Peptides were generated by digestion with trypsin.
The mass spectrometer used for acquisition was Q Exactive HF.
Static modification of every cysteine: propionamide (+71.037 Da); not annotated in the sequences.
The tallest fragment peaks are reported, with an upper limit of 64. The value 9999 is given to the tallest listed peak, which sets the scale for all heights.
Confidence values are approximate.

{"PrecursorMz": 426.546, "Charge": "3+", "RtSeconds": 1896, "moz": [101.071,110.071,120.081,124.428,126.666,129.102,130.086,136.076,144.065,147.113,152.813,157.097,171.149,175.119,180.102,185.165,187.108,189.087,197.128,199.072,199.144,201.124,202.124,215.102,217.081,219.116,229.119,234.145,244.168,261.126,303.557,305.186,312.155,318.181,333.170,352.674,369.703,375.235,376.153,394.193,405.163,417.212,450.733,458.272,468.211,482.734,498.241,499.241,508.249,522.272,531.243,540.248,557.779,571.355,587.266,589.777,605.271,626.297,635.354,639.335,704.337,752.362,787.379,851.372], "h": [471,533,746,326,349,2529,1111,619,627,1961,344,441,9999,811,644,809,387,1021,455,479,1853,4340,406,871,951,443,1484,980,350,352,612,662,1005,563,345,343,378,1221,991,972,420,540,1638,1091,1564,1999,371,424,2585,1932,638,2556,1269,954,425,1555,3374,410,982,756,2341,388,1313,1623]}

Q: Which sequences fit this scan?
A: VVDLM[Oxidation]VHM[Dioxidation]ASK (probable)

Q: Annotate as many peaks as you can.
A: y1 at 147.113, y2 at 234.145, y3 at 305.186, y4 at 468.211, y5 at 605.271, y6 at 704.337, y6^2+ at 352.674, y7 at 851.372, y8^2+ at 482.734, y9^2+ at 540.248, y10^2+ at 589.777, b2 at 199.144, y1-H2O at 129.102, y1-NH3 at 130.086, y5-H2O at 587.266, y7-CH4SO at 787.379, y8-CH4SO^2+ at 450.733, y9-CH4SO^2+ at 508.249, y9-H2O^2+ at 531.243, y10-CH4SO^2+ at 557.779, a2 at 171.149, int(VD-CO) at 187.108, int(DL-CO) at 201.124, int(VD) at 215.102, int(DL) at 229.119, int(LM[Oxidation]) at 261.126, int(DLM[Oxidation]) at 376.153, immonium H at 110.071

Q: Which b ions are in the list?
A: b2.

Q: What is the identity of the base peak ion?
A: The peak at m/z 171.149 belongs to a2, i.e. the first 2 residues (VV), charge 1+, minus CO.

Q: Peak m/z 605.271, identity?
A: m/z 605.271, ion y5, the last 5 residues (HMASK), charge 1+.

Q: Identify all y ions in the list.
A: y1, y2, y3, y4, y5, y6, y7, y8, y9 and y10.